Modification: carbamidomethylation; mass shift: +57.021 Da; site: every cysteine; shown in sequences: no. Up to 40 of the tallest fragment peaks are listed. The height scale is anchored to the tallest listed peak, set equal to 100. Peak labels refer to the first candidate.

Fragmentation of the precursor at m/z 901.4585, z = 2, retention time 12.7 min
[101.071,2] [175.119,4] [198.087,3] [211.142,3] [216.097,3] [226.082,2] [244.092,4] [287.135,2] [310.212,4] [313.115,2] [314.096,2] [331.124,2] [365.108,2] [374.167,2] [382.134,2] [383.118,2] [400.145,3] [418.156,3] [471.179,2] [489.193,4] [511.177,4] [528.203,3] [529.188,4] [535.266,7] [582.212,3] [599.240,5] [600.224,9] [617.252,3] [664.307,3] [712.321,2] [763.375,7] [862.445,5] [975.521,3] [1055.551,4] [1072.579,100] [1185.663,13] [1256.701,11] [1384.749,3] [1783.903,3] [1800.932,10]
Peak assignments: 175.119: y1, 535.266: y4, 664.307: y5, 763.375: y6, 862.445: y7, 975.521: y8, 1072.579: y9, 1185.663: y10, 1256.701: y11, 1384.749: y12, 244.092: b2, 331.124: b3, 418.156: b4, 617.252: b6, 1055.551: y9-17, 226.082: b2-18, 313.115: b3-18, 314.096: b3-17, 400.145: b4-18, 528.203: b5-18, 529.188: b5-17, 599.240: b6-18, 600.224: b6-17, 712.321: b7-18, 101.071: a1, 216.097: a2, 211.142: internal IP, 287.135: internal SQA, 310.212: internal PLV, 374.167: internal SSQA
Peptide: QDSSQAIPLVVESCIR
Confidence: 99%
Modified residues: only the fixed ones | Formula: C75H128N22O27S | Calculated monoisotopic mass: 1800.9040 Da | Precursor error: -0.9 ppm | Explained intensity: 86% | Cleavages seen: 12 of 15 | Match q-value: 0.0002 | Observed mass: 1800.902 Da | Residues the ladder does not order: Q1-D2, S13-I15

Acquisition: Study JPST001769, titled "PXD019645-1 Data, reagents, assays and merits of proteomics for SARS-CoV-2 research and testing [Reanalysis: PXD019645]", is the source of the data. The protein sample was treated with trypsin for digestion. The experiment used Orbitrap Fusion Lumos as its mass spectrometer.